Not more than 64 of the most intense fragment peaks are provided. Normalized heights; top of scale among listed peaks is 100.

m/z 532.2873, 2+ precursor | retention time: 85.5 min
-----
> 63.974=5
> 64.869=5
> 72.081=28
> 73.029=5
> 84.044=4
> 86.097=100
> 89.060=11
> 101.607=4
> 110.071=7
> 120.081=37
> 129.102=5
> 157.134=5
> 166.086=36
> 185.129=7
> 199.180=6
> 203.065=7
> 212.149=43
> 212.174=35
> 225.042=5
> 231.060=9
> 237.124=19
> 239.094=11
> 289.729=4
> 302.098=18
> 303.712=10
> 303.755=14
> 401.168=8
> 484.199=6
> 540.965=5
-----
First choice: DDAVLSLIAF, probability 99%
Mods: none
Calculated monoisotopic mass: 1062.5597 Da
Mass error: +0.3 ppm
Bonds covered: 5 of 9
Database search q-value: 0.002
Marked peaks:
-----
> 63.974=5 [n/a]
> 64.869=5 [n/a]
> 72.081=28 [imm. V]
> 73.029=5 [n/a]
> 84.044=4 [n/a]
> 86.097=100 [imm. L/I]
> 89.060=11 [n/a]
> 101.607=4 [n/a]
> 110.071=7 [n/a]
> 120.081=37 [imm. F]
> 129.102=5 [n/a]
> 157.134=5 [int(IA-CO)]
> 166.086=36 [y1]
> 185.129=7 [int(IA)]
> 199.180=6 [n/a]
> 203.065=7 [a2]
> 212.149=43 [n/a]
> 212.174=35 [n/a]
> 225.042=5 [n/a]
> 231.060=9 [b2]
> 237.124=19 [y2]
> 239.094=11 [n/a]
> 289.729=4 [n/a]
> 302.098=18 [b3]
> 303.712=10 [n/a]
> 303.755=14 [n/a]
> 401.168=8 [b4]
> 484.199=6 [n/a]
> 540.965=5 [n/a]
-----

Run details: Derived from Fructobacillus tropaeoli. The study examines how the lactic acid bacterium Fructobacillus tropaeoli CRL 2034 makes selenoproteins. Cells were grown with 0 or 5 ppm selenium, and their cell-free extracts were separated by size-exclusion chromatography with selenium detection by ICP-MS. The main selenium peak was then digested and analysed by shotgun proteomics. Protease for the digest: trypsin. Tandem mass spectra were obtained on Q Exactive HF by means of HCD fragmentation.